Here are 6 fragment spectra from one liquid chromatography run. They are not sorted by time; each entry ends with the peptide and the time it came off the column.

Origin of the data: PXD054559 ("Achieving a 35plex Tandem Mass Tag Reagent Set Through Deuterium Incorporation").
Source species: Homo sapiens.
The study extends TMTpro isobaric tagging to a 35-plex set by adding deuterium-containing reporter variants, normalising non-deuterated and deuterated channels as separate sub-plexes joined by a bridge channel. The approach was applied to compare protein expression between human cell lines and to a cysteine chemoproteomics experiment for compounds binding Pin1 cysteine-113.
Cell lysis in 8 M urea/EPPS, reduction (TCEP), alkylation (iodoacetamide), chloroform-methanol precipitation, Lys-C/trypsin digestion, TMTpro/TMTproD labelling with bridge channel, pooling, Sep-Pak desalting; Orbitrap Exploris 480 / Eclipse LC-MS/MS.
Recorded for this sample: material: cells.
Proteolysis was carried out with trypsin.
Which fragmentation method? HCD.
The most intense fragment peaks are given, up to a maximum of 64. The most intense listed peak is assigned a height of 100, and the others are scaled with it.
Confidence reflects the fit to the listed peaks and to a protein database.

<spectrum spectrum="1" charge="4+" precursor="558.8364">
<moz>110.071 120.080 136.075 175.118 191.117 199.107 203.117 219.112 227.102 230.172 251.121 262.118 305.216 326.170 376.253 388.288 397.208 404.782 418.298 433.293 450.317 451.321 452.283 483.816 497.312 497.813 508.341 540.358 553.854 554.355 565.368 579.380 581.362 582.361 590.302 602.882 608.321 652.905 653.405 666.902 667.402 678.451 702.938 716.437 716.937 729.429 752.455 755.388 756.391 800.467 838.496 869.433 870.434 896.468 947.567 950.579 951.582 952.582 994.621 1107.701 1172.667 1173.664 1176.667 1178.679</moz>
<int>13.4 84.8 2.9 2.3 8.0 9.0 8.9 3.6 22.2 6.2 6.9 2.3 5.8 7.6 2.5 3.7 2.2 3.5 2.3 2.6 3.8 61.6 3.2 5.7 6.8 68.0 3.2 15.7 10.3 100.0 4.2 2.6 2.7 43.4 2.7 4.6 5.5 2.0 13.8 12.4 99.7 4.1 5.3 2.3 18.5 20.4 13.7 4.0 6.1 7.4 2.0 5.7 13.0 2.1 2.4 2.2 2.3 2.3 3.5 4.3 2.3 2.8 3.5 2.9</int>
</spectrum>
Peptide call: [TMTpro]-AK[TMTpro]GEIPEVAFMK[TMTpro]
ID confidence: almost certain, 99%
Peak labels:
120.080	immonium F
191.117	int(AF-CO)
199.107	int(PE-CO)
219.112	int(AF)
227.102	int(PE)
305.216	cleaved tag
326.170	int(PEV)
376.253	b1
397.208	int(GEIP)
404.782	b2++
433.293	b3++
451.321	y1
497.813	b4++
554.355	b5++
582.361	y2
602.882	b6++
667.402	b7++
716.937	b8++
729.429	y3
752.455	b9++
800.467	y4
994.621	b4
1107.701	b5
Recorded at 67.6 min

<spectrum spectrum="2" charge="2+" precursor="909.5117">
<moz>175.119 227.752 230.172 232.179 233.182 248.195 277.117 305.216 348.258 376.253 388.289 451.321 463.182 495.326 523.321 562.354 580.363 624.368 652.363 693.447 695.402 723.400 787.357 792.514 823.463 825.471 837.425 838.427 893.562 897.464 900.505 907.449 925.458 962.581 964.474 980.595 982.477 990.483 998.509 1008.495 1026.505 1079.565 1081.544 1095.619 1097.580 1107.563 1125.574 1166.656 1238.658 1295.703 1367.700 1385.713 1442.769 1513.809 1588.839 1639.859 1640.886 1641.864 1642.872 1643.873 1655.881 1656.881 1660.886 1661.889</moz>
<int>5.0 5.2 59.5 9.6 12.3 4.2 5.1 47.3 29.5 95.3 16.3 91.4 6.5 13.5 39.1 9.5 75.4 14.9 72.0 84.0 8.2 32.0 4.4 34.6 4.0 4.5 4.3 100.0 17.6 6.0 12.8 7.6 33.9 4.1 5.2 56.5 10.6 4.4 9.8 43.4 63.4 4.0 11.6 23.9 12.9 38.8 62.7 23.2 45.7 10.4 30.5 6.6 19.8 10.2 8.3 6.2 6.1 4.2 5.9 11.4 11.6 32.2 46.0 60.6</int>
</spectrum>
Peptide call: [TMTpro]-AFEADSTVIEK[TMTpro]
ID confidence: almost certain, 99%
Peak labels:
277.117	int(FE)
305.216	cleaved tag
348.258	a1
376.253	b1
451.321	y1
463.182	int(FEAD)
495.326	a2
523.321	b2
562.354	y2-H2O
580.363	y2
624.368	a3
652.363	b3
693.447	y3
695.402	a4
723.400	b4
792.514	y4
838.427	b5
893.562	y5
897.464	a6
900.505	parent-H2O++
907.449	b6-H2O
925.458	b6
962.581	y6-H2O
980.595	y6
998.509	a7
1008.495	b7-H2O
1026.505	b7
1095.619	y7
1097.580	a8
1107.563	b8-H2O
1125.574	b8
1166.656	y8
1238.658	b9
1295.703	y9
1367.700	b10
1442.769	y10
Recorded at 52.6 min

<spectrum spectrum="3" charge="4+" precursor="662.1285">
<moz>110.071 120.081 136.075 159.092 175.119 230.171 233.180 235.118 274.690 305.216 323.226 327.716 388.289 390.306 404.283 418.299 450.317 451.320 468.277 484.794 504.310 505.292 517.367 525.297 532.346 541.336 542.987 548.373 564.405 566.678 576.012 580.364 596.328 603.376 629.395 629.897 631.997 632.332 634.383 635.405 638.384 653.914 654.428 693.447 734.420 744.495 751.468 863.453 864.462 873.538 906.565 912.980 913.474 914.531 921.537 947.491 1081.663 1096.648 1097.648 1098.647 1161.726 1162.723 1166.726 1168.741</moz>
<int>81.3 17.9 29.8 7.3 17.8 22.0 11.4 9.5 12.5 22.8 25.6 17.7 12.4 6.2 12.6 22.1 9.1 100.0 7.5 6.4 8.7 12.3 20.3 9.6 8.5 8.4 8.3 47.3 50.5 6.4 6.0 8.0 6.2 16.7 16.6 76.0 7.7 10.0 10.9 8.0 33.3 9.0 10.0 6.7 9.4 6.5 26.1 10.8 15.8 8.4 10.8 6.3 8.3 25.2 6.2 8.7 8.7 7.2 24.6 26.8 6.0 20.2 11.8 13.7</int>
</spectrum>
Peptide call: [TMTpro]-VIHLSNLPHSGYSDSAVLK[TMTpro]
ID confidence: almost certain, 99%
Peak labels:
110.071	immonium H
136.075	immonium Y
305.216	cleaved tag
327.716	b3++
404.283	b1
451.320	y1
468.277	b10+++
484.794	b6++
517.367	b2
541.336	b7++
564.405	y2
654.428	b3
912.980	b14++
913.474	b14++ 13C
947.491	b15-H2O++
1081.663	b7
Recorded at 59.5 min

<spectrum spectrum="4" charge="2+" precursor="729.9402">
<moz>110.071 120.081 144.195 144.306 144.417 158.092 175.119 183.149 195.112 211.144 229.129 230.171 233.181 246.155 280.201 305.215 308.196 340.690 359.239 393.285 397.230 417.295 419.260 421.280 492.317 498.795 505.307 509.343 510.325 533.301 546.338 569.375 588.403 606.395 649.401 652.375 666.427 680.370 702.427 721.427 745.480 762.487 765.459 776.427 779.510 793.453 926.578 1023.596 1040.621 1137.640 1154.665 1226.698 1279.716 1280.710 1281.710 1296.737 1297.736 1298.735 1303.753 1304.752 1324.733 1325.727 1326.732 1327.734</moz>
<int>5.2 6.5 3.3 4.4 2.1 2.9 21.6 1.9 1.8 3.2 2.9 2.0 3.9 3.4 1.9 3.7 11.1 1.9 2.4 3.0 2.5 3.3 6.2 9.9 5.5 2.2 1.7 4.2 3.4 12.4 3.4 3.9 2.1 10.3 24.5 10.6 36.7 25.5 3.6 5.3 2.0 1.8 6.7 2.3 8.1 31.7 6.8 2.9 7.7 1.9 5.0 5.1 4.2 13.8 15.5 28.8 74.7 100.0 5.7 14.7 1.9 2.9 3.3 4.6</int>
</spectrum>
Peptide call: [TMTpro]-NNFLPPIIAR
ID confidence: almost certain, 99%
Peak labels:
120.081	immonium F
158.092	y1-NH3
175.119	y1
229.129	y2-NH3
246.155	y2
305.215	cleaved tag
308.196	int(LPP)
359.239	y3
419.260	b1
421.280	int(LPPI)
492.317	int(PPIIA)
505.307	a2
533.301	b2
569.375	y5
649.401	y6-NH3
652.375	a3
666.427	y6
680.370	b3
721.427	parent-NH3++
762.487	y7-NH3
765.459	a4
776.427	b4-NH3
779.510	y7
793.453	b4
926.578	y8
1023.596	y9-NH3
1040.621	y9
Recorded at 72.7 min

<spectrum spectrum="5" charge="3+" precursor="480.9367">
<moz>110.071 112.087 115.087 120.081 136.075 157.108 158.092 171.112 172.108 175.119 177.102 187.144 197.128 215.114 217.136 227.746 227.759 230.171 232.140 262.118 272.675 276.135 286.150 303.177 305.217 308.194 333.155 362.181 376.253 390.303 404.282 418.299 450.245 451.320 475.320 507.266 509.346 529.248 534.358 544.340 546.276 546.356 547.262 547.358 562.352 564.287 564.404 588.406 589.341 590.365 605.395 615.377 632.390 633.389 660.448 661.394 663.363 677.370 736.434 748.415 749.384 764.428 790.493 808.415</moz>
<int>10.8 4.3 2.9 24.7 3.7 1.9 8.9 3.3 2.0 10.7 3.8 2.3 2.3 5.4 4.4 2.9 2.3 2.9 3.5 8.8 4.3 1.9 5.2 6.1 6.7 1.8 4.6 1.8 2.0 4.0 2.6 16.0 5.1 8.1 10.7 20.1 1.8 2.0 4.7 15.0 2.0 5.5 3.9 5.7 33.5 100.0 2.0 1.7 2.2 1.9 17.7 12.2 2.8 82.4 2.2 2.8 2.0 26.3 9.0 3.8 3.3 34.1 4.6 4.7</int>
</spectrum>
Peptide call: [TMTpro]-LGSAMIGGFAGR
ID confidence: almost certain, 99%
Peak labels:
112.087	immonium R-NH3
120.081	immonium F
157.108	y1-H2O
158.092	y1-NH3
171.112	int(IG)
175.119	y1
215.114	y2-NH3
232.140	y2
262.118	int(GGF)
276.135	int(GFA)
286.150	y3-NH3
303.177	y3
305.217	cleaved tag
333.155	int(GGFA)
390.303	a1
418.299	b1
450.245	y4
475.320	b2
507.266	y5
534.358	a3
544.340	b3-H2O
547.262	y6-NH3
562.352	b3
564.287	y6
605.395	a4
615.377	b4-H2O
633.389	b4
677.370	y7
736.434	a5
764.428	b5
808.415	y8
Recorded at 62.1 min

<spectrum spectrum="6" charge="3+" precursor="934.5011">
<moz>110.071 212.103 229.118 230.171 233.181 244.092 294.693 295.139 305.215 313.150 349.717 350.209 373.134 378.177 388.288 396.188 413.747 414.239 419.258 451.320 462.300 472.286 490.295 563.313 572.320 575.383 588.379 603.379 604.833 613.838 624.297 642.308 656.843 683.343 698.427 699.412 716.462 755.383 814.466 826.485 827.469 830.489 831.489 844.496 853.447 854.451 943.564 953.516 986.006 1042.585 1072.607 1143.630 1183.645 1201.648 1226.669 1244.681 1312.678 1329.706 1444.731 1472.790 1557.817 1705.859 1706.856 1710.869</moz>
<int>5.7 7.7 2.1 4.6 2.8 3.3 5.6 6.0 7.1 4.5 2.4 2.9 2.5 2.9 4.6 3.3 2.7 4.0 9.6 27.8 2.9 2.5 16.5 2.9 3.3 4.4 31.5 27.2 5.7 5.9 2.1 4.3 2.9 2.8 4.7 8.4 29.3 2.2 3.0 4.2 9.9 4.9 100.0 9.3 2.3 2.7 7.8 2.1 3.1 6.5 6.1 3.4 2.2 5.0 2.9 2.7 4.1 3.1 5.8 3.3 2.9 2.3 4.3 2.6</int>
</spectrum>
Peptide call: [TMTpro]-NALLDPNTTLDQEEVQQHK[TMTpro]
ID confidence: almost certain, 99%
Peak labels:
110.071	immonium H
212.103	int(PN)
229.118	int(LD)
244.092	int(DQ)
294.693	y2++
295.139	int(PNT-H2O)
305.215	cleaved tag
313.150	int(PNT)
350.209	y3-NH3++
373.134	int(DQE)
414.239	y4-NH3++
419.258	b1
451.320	y1
462.300	a2
472.286	y5++
490.295	b2
575.383	a3
588.379	y2
603.379	b3
642.308	int(PNTTLD)
656.843	y8-NH3++
698.427	y3-H2O
699.412	y3-NH3
716.462	b4
814.466	b5-NH3
826.485	y4-H2O
827.469	y4-NH3
831.489	b5
844.496	y4
943.564	y5
986.006	y14++
1042.585	b7
1072.607	y6
1143.630	b8
1183.645	y7-H2O
1201.648	y7
1226.669	b9-H2O
1244.681	b9
1312.678	y8-NH3
1329.706	y8
1444.731	y9
1472.790	b11
1557.817	y10
Recorded at 53.7 min